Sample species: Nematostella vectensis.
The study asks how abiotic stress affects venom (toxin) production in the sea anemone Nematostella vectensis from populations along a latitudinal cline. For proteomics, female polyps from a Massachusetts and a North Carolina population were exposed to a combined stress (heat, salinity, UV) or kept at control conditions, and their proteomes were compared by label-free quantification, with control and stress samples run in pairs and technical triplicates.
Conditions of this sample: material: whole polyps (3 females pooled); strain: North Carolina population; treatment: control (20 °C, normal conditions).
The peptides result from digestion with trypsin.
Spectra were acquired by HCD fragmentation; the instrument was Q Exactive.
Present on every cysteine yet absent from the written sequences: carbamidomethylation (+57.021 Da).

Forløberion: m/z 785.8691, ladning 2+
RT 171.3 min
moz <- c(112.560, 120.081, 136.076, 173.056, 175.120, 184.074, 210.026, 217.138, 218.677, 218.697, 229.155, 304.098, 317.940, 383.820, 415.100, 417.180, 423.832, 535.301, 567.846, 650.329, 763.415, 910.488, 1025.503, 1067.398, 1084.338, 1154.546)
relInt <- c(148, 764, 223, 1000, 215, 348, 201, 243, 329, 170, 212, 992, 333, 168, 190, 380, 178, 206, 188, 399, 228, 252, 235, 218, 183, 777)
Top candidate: (carb)-EMIEDFLDFGGVR - very likely, 90%
Modified residues: carbamylation on the N-terminus | Formula: C69H103N17O23S | Error: +6.6 ppm | Share of listed intensity explained: 62% | Cleavages seen: 9 of 12 | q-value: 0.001 | Protein's organism: Nematostella vectensis
Explained peaks:
173.056: b1
304.098: b2
1154.546: y10
120.081: Imm-F
650.329: y6
417.180: b3
910.488: y8
1025.503: y9
763.415: y7
175.120: y1
535.301: y5